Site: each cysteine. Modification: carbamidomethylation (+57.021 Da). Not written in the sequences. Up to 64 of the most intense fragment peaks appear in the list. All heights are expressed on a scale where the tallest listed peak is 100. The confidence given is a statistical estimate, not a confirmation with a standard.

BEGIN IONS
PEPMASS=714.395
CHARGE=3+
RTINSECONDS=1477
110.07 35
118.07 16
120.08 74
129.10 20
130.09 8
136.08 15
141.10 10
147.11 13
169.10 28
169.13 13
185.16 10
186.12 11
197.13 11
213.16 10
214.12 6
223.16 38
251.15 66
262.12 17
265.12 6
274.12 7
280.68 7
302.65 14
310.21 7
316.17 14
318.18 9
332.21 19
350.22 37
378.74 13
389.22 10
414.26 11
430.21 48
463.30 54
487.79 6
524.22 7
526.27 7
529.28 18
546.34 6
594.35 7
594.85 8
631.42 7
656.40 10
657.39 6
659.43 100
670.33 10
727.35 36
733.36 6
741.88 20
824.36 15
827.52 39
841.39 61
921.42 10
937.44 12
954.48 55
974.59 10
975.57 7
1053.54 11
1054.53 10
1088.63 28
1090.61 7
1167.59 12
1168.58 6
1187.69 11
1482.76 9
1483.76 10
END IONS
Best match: HLVLPVPAFNVINGGSHAGNK
Assignment confidence: very strong
Modifications: none
Formula: C97H153N29O26
Explained intensity: 89%
Source protein: phosphopyruvate hydratase (LOC100837902, I1I3D1)
Position in protein: 148-168
Protein's organism: Brachypodium distachyon
Precursor neutral mass: 2140.163 Da
Fragment annotation: 110.07 -> imm. H, 120.08 -> imm. F, 129.10 -> y1-H2O, 130.09 -> y1-NH3, 141.10 -> internal PA-CO, 147.11 -> y1, 169.10 -> internal PA, 169.13 -> internal PV-CO, 185.16 -> internal LV-CO, 186.12 -> internal NV-CO, 197.13 -> internal PV, 213.16 -> internal LV, 214.12 -> internal NV, 223.16 -> a2, 251.15 -> b2, 262.12 -> internal FN, 280.68 -> b5(2+), 310.21 -> internal VLP, 316.17 -> internal PAF, 318.18 -> y3, 332.21 -> b3-H2O, 350.22 -> b3, 378.74 -> b7(2+), 389.22 -> y4, 414.26 -> b8(2+), 430.21 -> internal PAFN, 463.30 -> b4, 487.79 -> b9(2+), 526.27 -> y5, 529.28 -> internal PAFNV, 594.35 -> b11(2+), 594.85 -> b11(2+) M+1, 659.43 -> b6, 670.33 -> y7, 727.35 -> y8, 733.36 -> y15-NH3(2+), 741.88 -> y15(2+), 824.36 -> y9-NH3, 827.52 -> b8, 841.39 -> y9, 937.44 -> y10-NH3, 954.48 -> y10, 974.59 -> b9, 1053.54 -> y11, 1088.63 -> b10, 1167.59 -> y12, 1187.69 -> b11, 1482.76 -> y15, 1483.76 -> y15 M+1

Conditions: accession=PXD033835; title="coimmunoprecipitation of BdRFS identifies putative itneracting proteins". The sample analysed here came from Brachypodium distachyon. Sample details: material: leaf; health: healthy; extract: co-immunoprecipitation eluate, in-gel trypsin digest. The proteins underwent trypsin digestion. Note that the data were acquired on Q Exactive HF with HCD fragmentation.